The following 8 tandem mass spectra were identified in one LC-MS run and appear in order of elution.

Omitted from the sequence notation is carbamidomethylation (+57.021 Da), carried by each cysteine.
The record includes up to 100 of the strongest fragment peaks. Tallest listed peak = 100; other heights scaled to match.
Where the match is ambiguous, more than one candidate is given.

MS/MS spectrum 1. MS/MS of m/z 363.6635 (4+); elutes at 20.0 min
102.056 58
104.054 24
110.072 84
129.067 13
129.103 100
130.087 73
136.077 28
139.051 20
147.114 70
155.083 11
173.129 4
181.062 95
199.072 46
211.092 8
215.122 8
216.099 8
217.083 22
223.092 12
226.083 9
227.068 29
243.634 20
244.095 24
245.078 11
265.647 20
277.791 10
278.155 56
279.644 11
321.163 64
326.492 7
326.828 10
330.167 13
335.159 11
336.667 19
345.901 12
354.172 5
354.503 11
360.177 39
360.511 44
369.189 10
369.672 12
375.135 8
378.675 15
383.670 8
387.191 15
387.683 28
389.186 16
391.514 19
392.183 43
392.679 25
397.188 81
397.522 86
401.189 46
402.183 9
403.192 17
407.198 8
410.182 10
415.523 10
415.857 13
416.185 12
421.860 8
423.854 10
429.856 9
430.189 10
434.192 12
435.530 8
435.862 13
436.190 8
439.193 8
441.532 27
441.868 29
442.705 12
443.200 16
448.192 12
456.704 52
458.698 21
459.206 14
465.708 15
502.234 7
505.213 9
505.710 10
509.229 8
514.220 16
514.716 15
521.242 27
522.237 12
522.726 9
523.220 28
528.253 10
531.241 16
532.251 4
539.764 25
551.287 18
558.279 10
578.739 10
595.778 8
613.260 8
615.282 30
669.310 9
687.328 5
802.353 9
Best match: EDETRYHNEMK
Match probability: 99%
Elemental formula: C59H90N18O23S | Mass error: +7.0 ppm | Explained intensity: 41% | Bond coverage: 8 of 10 | Observed mass: 1450.625 Da
What each peak is: {"y1-H2O": 129.10, "H immonium": 110.07, "y1-NH3": 130.09, "y1": 147.11, "a1": 102.06, "y2": 278.16, "y8^3+ 13C": 360.51, "y8^3+": 360.18, "b2-H2O": 227.07, "y10^3+ 13C": 441.87, "Y immonium": 136.08, "b8^2+": 523.22, "y10^3+": 441.53, "y4": 521.24, "y8^2+": 539.76, "M immonium": 104.05, "a2": 217.08, "y9^3+": 403.19, "b8-H2O^2+": 514.22, "y3-H2O": 389.19, "b8-NH3^2+": 514.72, "b2": 245.08, "b9-H2O^2+": 578.74, "internal TRYH": 558.28, "y6-H2O^2+": 402.18, "y3": 407.20, "b5-H2O": 613.26, "internal NEM": 375.14, "y7^3+": 326.49}

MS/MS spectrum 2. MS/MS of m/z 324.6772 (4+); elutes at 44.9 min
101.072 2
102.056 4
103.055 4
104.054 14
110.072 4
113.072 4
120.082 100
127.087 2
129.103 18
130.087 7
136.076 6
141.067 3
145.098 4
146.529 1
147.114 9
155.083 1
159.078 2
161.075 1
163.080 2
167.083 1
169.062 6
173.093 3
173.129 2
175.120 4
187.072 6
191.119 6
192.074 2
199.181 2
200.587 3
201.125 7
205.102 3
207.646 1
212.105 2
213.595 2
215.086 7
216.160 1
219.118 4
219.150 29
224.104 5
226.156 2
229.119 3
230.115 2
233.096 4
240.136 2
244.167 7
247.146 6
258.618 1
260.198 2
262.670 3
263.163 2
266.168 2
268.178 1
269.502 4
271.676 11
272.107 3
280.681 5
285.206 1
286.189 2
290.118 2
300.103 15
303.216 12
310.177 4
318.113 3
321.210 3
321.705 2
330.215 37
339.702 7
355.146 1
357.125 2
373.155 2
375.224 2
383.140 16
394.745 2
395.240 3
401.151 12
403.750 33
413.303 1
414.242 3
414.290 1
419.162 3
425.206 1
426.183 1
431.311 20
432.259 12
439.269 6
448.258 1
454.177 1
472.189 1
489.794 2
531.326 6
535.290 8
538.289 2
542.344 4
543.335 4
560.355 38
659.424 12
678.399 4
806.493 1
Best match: EGMTAFVEKRK
Match probability: 99%
Elemental formula: C56H94N16O17S | Mass error: +7.2 ppm | Explained intensity: 74% | Bond coverage: 9 of 10 | Observed mass: 1294.680 Da
What each peak is: {"F immonium": 120.08, "y4": 560.36, "y5^2+": 330.22, "y6^2+": 403.75, "internal FV-CO": 219.15, "y3": 431.31, "y1-H2O": 129.10, "b3-H2O": 300.10, "M immonium": 104.05, "y5": 659.42, "y2": 303.22, "b4-H2O": 401.15, "y4-H2O^2+": 271.68, "y1": 147.11, "internal VE-CO": 201.13, "internal MT-H2O": 215.09, "y1-NH3": 130.09, "internal FV": 247.15, "b2": 187.07, "y7^2+": 439.27, "b2-H2O": 169.06, "y4^2+": 280.68, "y4-H2O": 542.34, "y6^3+": 269.50, "a1": 102.06, "internal TA-CO": 145.10, "internal MT": 233.10, "internal VE": 229.12, "internal MT-CO": 205.10, "y5-H2O^2+": 321.21, "b3": 318.11, "y6-NH3^2+": 395.24, "internal TA": 173.09, "b4": 419.16, "y5-NH3^2+": 321.71, "y6-H2O^2+": 394.75, "a3": 290.12, "a2": 159.08, "y2-NH3": 286.19, "y8^2+": 489.79, "y3^2+": 216.16, "b5-H2O": 472.19, "y6": 806.49, "y2-H2O": 285.21, "y3-NH3^2+": 207.65, "internal TA-H2O": 155.08, "y3-H2O": 413.30}

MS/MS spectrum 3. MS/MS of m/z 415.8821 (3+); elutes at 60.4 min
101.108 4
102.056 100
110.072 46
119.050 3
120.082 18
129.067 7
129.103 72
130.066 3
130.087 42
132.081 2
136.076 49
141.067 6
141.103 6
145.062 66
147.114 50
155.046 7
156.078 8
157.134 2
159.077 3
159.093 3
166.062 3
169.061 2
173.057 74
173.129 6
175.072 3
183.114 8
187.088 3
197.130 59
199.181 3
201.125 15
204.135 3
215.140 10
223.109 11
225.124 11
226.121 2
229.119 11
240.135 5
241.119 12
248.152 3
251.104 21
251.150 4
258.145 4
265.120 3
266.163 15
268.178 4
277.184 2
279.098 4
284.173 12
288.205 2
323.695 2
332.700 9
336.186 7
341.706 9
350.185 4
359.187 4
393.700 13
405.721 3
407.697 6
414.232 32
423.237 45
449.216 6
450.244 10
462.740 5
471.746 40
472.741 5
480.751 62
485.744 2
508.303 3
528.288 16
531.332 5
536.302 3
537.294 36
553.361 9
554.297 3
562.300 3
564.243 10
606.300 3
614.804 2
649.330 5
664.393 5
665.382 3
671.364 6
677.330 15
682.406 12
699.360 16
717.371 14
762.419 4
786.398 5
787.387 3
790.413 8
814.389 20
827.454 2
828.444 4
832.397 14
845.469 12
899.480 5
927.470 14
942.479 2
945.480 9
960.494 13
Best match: (+43.01)-ELDYERIHK
Match probability: 99%
Elemental formula: C54H84N16O18 | Mass error: +7.6 ppm | Explained intensity: 68% | Bond coverage: 7 of 8 | Observed mass: 1244.624 Da
What each peak is: {"E immonium": 102.06, "b1": 173.06, "y1-H2O": 129.10, "a1": 145.06, "y7^2+": 480.75, "y1": 147.11, "Y immonium": 136.08, "H immonium": 110.07, "y6^2+": 423.24, "y1-NH3": 130.09, "y7-H2O^2+": 471.75, "y8^2+": 537.29, "y6-H2O^2+": 414.23, "internal DY-CO": 251.10, "y8-H2O^2+": 528.29, "internal LD-CO": 201.13, "y2-H2O": 266.16, "y7": 960.49, "y5": 682.41, "y2": 284.17, "y6": 845.47, "internal LD": 229.12, "internal DYER": 564.24, "y4": 553.36, "y5^2+": 341.71, "y5-H2O^2+": 332.70, "internal YER": 449.22, "y5-H2O": 664.39, "internal DY": 279.10, "K immonium": 101.11, "internal IH": 251.15, "y6-NH3": 828.44, "a2": 258.15, "y5-NH3": 665.38, "internal YERI": 562.30, "y4^2+": 277.18, "y7-H2O": 942.48, "y6-H2O": 827.45}

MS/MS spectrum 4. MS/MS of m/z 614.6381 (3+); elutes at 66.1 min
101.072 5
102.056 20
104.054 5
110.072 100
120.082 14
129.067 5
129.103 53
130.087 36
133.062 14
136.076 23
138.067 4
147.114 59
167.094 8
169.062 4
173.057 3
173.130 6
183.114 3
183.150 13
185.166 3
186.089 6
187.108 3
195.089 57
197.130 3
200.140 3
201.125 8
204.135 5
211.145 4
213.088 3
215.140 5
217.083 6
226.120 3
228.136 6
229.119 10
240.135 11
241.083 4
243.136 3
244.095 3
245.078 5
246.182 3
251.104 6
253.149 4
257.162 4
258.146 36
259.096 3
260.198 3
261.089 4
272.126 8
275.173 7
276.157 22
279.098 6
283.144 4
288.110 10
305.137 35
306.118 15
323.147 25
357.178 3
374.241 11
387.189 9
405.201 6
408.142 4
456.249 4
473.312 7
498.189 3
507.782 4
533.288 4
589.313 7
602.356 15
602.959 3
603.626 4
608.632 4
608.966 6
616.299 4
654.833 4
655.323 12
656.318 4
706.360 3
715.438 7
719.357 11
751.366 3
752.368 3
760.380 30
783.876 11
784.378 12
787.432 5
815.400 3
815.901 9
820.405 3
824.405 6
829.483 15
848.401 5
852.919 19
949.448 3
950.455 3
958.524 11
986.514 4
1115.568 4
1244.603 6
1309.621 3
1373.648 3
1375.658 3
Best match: HGQPIPRVEYMEEEK
Match probability: 99%
Elemental formula: C80H124N22O26S | Mass error: +8.0 ppm | Explained intensity: 70% | Bond coverage: 10 of 14 | Observed mass: 1840.892 Da
What each peak is: {"H immonium": 110.07, "y1": 147.11, "b2": 195.09, "y1-H2O": 129.10, "y2-H2O": 258.15, "y1-NH3": 130.09, "b3-H2O": 305.14, "y12^2+": 760.38, "b3": 323.15, "Y immonium": 136.08, "y2": 276.16, "E immonium": 102.06, "y14^2+": 852.92, "b3-NH3": 306.12, "internal PI-CO": 183.15, "b13^2+ 13C": 784.38, "b12^2+": 719.36, "b13^2+": 783.88, "internal VE": 229.12, "y13-NH3^2+": 815.90, "y3-H2O": 387.19, "a2": 167.09, "internal VE-CO": 201.13, "b10^2+": 589.31, "internal GQ": 186.09, "y3": 405.20, "y13^2+": 824.41, "precursor-NH3^3+": 608.97, "Q immonium": 101.07, "b14^2+": 848.40, "M immonium": 104.05, "b5": 533.29, "b11^2+": 654.83, "b9^2+": 507.78, "internal EE-H2O": 241.08, "precursor-H2O^3+": 608.63, "internal ME": 261.09, "internal GQP": 283.14, "internal PI": 211.15, "internal QP": 226.12, "internal EE": 259.10, "y13-H2O^2+": 815.40, "y10": 1309.62, "y12-H2O^2+": 751.37}

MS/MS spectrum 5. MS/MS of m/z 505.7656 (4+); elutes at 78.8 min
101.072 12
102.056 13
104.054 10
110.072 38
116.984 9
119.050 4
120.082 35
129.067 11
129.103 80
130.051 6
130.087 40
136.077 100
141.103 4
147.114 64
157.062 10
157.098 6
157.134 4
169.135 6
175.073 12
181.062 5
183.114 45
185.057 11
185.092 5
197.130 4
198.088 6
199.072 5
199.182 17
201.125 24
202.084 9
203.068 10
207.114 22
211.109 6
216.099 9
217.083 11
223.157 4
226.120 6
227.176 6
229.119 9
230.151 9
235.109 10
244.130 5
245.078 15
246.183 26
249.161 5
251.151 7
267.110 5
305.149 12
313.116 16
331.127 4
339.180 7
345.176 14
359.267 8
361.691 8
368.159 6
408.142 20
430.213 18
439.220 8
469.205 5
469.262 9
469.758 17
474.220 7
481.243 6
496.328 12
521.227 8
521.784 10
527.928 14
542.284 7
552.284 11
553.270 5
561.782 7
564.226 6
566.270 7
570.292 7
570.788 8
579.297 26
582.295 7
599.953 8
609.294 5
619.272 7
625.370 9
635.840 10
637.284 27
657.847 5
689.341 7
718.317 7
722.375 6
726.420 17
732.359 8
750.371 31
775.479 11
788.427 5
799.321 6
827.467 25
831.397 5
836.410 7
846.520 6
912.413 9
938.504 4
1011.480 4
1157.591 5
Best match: TKDEYLIN(+0.98)SQTTEHIVK
Match probability: 95%
Elemental formula: C88H142N22O32 | Mass error: +8.5 ppm | Explained intensity: 68% | Bond coverage: 14 of 16 | Observed mass: 2019.033 Da
What each peak is: {"Y immonium": 136.08, "y1-H2O": 129.10, "y1": 147.11, "y1-NH3": 130.09, "H immonium": 110.07, "b6": 750.37, "b5": 637.28, "y2": 246.18, "y10^2+": 579.30, "y7": 827.47, "internal IN(+0.98)-CO": 201.13, "internal DEY": 408.14, "y8-NH3^2+": 469.76, "internal LI-CO": 199.18, "y6": 726.42, "internal N(+0.98)SQ-H2O": 313.12, "internal DE": 245.08, "b3": 345.18, "E immonium": 102.06, "y4": 496.33, "internal N(+0.98)S-CO": 175.07, "Q immonium": 101.07, "internal N(+0.98)S-H2O": 185.06, "internal DE-CO": 217.08, "y9^2+": 521.78, "y11^2+": 635.84, "internal N(+0.98)S": 203.07, "internal IN(+0.98)": 229.12, "y8-H2O^2+": 469.26, "internal SQ": 216.10, "b2": 230.15, "y5": 625.37, "internal DEYL": 521.23, "b6-H2O": 732.36, "y10-NH3^2+": 570.79, "y3": 359.27, "y10-H2O^2+": 570.29, "b12-H2O^2+": 689.34, "b5-H2O": 619.27, "internal HI": 251.15, "b4": 474.22, "internal LI": 227.18, "internal TEH": 368.16, "a6": 722.38, "internal SQ-H2O": 198.09, "internal TEHI": 481.24, "a5": 609.29, "internal EH": 267.11, "b14^2+": 831.40, "y10": 1157.59, "internal TTEH": 469.21, "internal KD": 244.13, "y8-NH3": 938.50, "internal HI-CO": 223.16, "internal N(+0.98)SQ": 331.13}

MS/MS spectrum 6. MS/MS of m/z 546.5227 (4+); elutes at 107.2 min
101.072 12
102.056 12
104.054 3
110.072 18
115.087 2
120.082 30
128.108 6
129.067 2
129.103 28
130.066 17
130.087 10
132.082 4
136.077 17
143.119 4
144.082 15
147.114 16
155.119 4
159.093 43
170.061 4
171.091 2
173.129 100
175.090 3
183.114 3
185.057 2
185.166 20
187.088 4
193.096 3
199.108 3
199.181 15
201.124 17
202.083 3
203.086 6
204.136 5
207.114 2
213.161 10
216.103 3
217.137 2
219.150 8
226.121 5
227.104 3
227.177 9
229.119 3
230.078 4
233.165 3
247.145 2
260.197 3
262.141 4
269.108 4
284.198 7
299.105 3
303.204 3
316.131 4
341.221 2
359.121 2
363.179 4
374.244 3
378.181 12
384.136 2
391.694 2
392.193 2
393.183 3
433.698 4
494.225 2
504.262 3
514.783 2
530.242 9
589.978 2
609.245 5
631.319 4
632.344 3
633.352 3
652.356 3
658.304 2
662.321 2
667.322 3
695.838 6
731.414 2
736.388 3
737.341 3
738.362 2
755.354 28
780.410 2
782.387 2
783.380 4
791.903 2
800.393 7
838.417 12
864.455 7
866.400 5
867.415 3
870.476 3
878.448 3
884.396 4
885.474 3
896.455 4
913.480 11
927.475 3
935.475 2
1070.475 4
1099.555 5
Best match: TVNDELRATIWEPQHMDK
Match probability: 99%
Elemental formula: C94H147N27O31S | Mass error: +6.4 ppm | Explained intensity: 48% | Bond coverage: 9 of 17 | Observed mass: 2182.062 Da
What each peak is: {"a2": 173.13, "W immonium": 159.09, "y6": 755.35, "y1-H2O": 129.10, "H immonium": 110.07, "b2": 201.12, "y1": 147.11, "Q immonium": 101.07, "E immonium": 102.06, "y6^2+": 378.18, "y1-NH3": 130.09, "y4": 530.24, "internal PQHMD": 609.25, "y2": 262.14, "y7": 884.40, "y7-H2O^2+": 433.70, "y8": 1070.48, "internal PQH": 363.18, "M immonium": 104.05, "y3": 393.18, "b2-H2O": 183.11, "y6-H2O": 737.34, "internal NDE": 359.12, "internal HMD": 384.14, "y5": 658.30}

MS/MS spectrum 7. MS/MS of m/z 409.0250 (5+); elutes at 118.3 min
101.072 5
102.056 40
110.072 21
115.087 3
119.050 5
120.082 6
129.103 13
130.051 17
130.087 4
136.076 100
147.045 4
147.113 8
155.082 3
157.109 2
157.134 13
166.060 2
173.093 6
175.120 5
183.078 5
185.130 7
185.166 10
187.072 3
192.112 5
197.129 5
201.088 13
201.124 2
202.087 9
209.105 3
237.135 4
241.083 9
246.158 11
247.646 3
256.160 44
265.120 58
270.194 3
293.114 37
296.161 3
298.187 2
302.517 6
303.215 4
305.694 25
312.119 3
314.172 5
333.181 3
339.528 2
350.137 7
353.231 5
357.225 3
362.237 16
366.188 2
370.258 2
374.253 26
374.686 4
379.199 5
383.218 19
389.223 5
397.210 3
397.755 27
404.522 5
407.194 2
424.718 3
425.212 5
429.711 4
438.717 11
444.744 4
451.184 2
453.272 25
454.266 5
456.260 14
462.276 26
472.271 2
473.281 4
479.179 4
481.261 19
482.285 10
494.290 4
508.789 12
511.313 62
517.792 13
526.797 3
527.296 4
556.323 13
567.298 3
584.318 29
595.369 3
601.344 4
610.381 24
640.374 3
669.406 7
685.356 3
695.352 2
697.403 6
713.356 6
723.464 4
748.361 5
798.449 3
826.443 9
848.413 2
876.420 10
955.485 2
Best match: YEGEIRQLEEALVHARK
Match probability: 99%
Elemental formula: C89H145N27O28 | Mass error: +6.5 ppm | Explained intensity: 69% | Bond coverage: 14 of 16 | Observed mass: 2040.089 Da
What each peak is: {"Y immonium": 136.08, "y4": 511.31, "a2": 265.12, "y4^2+": 256.16, "E immonium": 102.06, "b2": 293.11, "y7^2+": 397.76, "y3": 374.25, "y8^2+": 462.28, "y5^2+": 305.69, "y8-H2O^2+": 453.27, "y5": 610.38, "H immonium": 110.07, "y6^2+": 362.24, "internal GEIR": 456.26, "y9-H2O^2+": 517.79, "internal AL-CO": 157.13, "internal EA": 201.09, "y1-H2O": 129.10, "b7^2+": 438.72, "b7": 876.42, "y1": 147.11, "b3": 350.14, "internal AL": 185.13, "internal EA-CO": 173.09, "b6": 748.36, "Q immonium": 101.07, "internal EAL": 314.17, "internal EA-H2O": 183.08, "b4": 479.18, "internal VH": 237.14, "y6": 723.46, "b7-H2O^2+": 429.71, "internal EIRQ": 527.30, "b6^2+": 374.69, "y2": 303.22, "y1-NH3": 130.09, "y4-NH3": 494.29, "internal EAL-H2O": 296.16, "internal IR": 270.19, "internal HA": 209.11, "y3-NH3": 357.23, "y4-NH3^2+": 247.65, "y9^2+": 526.80, "internal EG": 187.07, "a4": 451.18}

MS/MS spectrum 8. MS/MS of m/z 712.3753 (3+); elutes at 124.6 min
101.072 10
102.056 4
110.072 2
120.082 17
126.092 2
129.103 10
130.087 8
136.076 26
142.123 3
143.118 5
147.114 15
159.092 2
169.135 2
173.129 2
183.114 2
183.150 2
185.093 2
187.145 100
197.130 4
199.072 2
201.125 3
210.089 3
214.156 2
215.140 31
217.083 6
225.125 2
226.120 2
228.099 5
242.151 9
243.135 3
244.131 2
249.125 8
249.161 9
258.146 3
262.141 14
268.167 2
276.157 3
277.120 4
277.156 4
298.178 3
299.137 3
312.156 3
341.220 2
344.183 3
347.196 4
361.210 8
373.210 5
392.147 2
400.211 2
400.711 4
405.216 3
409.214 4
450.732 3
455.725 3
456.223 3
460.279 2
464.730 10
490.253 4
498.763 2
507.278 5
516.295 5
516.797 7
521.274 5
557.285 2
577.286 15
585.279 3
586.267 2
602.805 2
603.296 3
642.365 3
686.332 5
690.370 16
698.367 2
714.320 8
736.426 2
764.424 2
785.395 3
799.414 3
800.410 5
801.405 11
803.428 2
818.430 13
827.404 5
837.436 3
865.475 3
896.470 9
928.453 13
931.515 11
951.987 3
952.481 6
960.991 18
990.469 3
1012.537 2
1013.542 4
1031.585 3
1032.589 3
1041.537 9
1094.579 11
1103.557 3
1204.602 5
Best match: TLEGERNQIYIQLSEVDK
Match probability: 99%
Elemental formula: C92H151N25O33 | Mass error: +6.3 ppm | Explained intensity: 71% | Bond coverage: 12 of 17 | Observed mass: 2134.104 Da
What each peak is: {"a2": 187.15, "b2": 215.14, "Y immonium": 136.08, "y16^2+": 960.99, "y6": 690.37, "y1": 147.11, "y5": 577.29, "y2": 262.14, "b8": 928.45, "y7": 818.43, "y7-NH3": 801.41, "y8": 931.52, "y9": 1094.58, "b8^2+": 464.73, "Q immonium": 101.07, "y1-H2O": 129.10, "internal IY-CO": 249.16, "y15^2+": 896.47, "b9": 1041.54, "internal QI": 242.15, "y3": 361.21, "y1-NH3": 130.09, "internal SE": 217.08, "y16-NH3^2+": 952.48, "b10": 1204.60, "b9^2+": 521.27, "y4": 490.25, "a9": 1013.54, "internal IY": 277.16, "y7-H2O^2+": 400.71, "b2-H2O": 197.13, "E immonium": 102.06, "internal QIY": 405.22, "b3": 344.18, "internal LS": 201.13, "b8-H2O^2+ 13C": 456.22, "y16-H2O^2+": 951.99, "b8-H2O^2+": 455.73, "internal LE": 243.14, "internal LS-CO": 173.13, "b10^2+": 602.81, "internal LS-H2O": 183.11, "y2-H2O": 244.13, "internal LE-H2O": 225.13, "internal SE-H2O": 199.07, "internal QI-CO": 214.16}

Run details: Sample species: Homo sapiens. Recorded for this sample: method: Q Exactive, LC-MS/MS. Cleavage enzyme: trypsin. Note that fragmentation was by HCD.